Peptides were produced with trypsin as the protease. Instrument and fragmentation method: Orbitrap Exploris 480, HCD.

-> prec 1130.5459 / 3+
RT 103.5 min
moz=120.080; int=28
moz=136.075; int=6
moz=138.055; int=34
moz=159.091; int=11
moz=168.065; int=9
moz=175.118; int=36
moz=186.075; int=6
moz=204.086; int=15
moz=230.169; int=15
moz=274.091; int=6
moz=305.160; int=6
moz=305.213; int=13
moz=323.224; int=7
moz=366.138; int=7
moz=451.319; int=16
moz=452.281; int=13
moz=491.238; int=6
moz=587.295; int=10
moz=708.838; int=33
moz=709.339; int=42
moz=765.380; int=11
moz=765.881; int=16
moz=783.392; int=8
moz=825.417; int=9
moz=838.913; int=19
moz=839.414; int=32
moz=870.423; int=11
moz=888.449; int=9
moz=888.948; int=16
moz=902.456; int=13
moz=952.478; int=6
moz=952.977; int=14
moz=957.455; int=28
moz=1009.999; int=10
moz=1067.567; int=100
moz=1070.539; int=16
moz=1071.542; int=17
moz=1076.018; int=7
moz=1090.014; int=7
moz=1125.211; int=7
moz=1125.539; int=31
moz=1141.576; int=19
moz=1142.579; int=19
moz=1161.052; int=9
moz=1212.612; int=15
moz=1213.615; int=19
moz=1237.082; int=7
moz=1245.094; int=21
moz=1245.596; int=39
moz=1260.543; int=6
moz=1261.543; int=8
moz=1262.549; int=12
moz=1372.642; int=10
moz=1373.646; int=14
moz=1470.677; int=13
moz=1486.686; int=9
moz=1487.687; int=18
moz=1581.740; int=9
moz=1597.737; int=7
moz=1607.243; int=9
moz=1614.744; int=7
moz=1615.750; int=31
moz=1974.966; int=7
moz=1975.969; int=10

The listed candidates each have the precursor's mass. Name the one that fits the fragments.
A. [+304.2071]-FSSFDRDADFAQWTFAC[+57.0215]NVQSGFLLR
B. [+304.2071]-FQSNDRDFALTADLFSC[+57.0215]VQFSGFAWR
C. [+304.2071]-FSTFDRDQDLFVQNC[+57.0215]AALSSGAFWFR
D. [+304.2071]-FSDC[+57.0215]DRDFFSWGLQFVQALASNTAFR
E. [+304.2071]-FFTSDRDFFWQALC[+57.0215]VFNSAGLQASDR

C fits best. Matched ions (b and y): 3 for A, 3 for B, 18 for C, 2 for D and 4 for E.

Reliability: confident, 99%
Identified fragments: 120.080 is imm(F); 159.091 is imm(W); 175.118 is y1; 305.160 is y2-17; 305.213 is whole tag; 452.281 is b1; 491.238 is y3-17; 587.295 is b7(2+); 708.838 is b9(2+); 709.339 is y5-17; 765.380 is b10(2+); 765.881 is b10(2+) M+1; 783.392 is y6; 838.913 is b11(2+); 839.414 is b11(2+) M+1; 870.423 is y7; 888.449 is b12(2+); 888.948 is b12(2+) M+1; 902.456 is b5; 952.478 is b13(2+); 957.455 is y8; 1070.539 is y9; 1071.542 is y9 M+1; 1141.576 is y10; 1142.579 is y10 M+1; 1212.612 is y11; 1213.615 is y11 M+1; 1372.642 is y12; 1373.646 is y12 M+1; 1486.686 is y13; 1614.744 is y14